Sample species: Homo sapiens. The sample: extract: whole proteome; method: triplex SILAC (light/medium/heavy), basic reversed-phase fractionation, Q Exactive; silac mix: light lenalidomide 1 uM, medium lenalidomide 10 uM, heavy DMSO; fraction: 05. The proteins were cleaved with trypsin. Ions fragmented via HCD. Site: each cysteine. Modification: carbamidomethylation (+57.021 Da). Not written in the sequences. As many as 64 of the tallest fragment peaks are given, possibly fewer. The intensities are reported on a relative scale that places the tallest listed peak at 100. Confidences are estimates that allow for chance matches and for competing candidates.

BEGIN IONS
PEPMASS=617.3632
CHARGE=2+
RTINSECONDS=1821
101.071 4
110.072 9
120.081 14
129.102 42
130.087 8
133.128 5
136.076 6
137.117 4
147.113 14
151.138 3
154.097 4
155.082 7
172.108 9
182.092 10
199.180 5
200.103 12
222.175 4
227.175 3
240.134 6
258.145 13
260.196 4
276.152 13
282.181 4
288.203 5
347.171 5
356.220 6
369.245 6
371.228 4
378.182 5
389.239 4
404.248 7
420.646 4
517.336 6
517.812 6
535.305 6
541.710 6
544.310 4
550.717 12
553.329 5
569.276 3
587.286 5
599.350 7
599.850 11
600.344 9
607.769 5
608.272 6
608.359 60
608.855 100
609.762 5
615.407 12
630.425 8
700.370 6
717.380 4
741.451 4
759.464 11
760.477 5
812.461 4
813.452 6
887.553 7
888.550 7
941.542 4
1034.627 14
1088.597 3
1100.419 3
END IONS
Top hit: QAFKELLKEK
Match confidence: 0.99
Modified residues: none; Elemental formula: C57H96N14O16; Monoisotopic mass: 1232.7129 Da; Precursor error: -0.8 ppm; Intensity explained: 72%; Bonds covered: 9 of 9; Source protein: Pre-mRNA-processing factor 40 homolog A (PRPF40A, O75400); Organism: Homo sapiens; Neutral mass: 1232.712 Da; Order not shown by the fragments: none
Assigned peaks: p-NH3^2+ = 608.855, p-H2O^2+ = 608.359, y(1)-H2O = 129.102, immonium F = 120.081, y(8) = 1034.627, y(1) = 147.113, y(2)-H2O = 258.145, y(2) = 276.152, b(2) = 200.103, y(6) = 759.464, b(2)-H2O = 182.092, a(2) = 172.108, y(5) = 630.425, y(1)-NH3 = 130.087, y(3) = 404.248, y(7) 13C = 888.550, y(7) = 887.553, b(7)-NH3 = 813.452, int ELL = 356.220, y(4) = 517.336, y(8)^2+ = 517.812, b(6)-NH3 = 700.370, b(9)-H2O^2+ = 535.305, b(3) = 347.171, y(9)^2+ = 553.329, b(5)-NH3 = 587.286, int LL-CO = 199.180, b(9)^2+ = 544.310, b(8)-NH3 = 941.542, y(6)-H2O^2+ = 371.228, b(6) = 717.380, a(1) = 101.071, b(7)-H2O = 812.461, y(6)-H2O = 741.451, int LL = 227.175